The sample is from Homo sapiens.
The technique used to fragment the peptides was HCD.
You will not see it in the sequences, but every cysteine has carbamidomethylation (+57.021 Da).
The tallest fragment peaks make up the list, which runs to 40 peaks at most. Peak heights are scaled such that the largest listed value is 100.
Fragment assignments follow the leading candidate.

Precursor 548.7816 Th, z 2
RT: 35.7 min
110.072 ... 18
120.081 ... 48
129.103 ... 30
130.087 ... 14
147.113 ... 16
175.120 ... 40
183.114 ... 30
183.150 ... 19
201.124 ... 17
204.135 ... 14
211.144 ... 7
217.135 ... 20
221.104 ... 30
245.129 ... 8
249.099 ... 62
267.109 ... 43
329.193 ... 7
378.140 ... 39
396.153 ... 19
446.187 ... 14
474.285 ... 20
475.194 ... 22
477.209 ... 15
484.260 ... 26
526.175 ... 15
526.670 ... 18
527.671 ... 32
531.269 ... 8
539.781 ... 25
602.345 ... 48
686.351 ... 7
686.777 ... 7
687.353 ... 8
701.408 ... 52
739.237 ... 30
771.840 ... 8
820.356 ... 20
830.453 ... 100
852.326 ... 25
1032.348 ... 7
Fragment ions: y1 = 175.120, y3 = 474.285, y4 = 602.345, y5 = 701.408, y6 = 830.453, y7++ = 484.260, b2 = 267.109, b3 = 396.153, b2-H2O = 249.099, b3-H2O = 378.140, b4-H2O = 477.209, precursor-H2O++ = 539.781, immonium H = 110.072
Call: EHEVQWLR
Confidence in the match: 0.99
Elemental formula: C49H73N15O14
Monoisotopic mass: 1095.5461 Da
Precursor mass error: +2.3 ppm
Cleavages seen: 6 of 7
Protein: TNF receptor-associated factor 2 (TRAF2, Q12933)
Organism: Homo sapiens
Order not shown by the fragments: W6-L7